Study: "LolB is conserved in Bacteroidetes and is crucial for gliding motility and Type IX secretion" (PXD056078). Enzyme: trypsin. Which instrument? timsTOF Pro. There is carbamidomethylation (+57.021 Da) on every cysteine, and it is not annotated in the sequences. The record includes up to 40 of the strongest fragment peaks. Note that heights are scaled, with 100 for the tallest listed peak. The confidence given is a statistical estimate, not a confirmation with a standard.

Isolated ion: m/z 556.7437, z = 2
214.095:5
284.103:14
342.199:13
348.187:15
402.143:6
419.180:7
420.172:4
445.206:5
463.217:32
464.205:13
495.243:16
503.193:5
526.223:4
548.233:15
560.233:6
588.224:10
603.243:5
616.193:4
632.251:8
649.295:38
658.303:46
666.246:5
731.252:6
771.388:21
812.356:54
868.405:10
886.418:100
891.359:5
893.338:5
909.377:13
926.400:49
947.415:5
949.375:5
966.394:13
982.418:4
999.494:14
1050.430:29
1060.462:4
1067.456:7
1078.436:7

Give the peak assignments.
348.187 -> y3 | 463.217 -> y4 | 649.295 -> y5 | 812.356 -> y6 | 926.400 -> y7 | 445.206 -> y4-H2O | 909.377 -> y7-NH3 | 284.103 -> b2-NH3 | 548.233 -> precursor-NH3 2+

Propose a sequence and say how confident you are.
WNYWDSNK (very strong, 99%)
Looks chimeric with: LIDIYSSSSK, charge 2, m/z 556.79; its peaks: 495.243 -> y5 | 658.303 -> y6 | 771.388 -> y7 | 886.418 -> y8 | 999.494 -> y9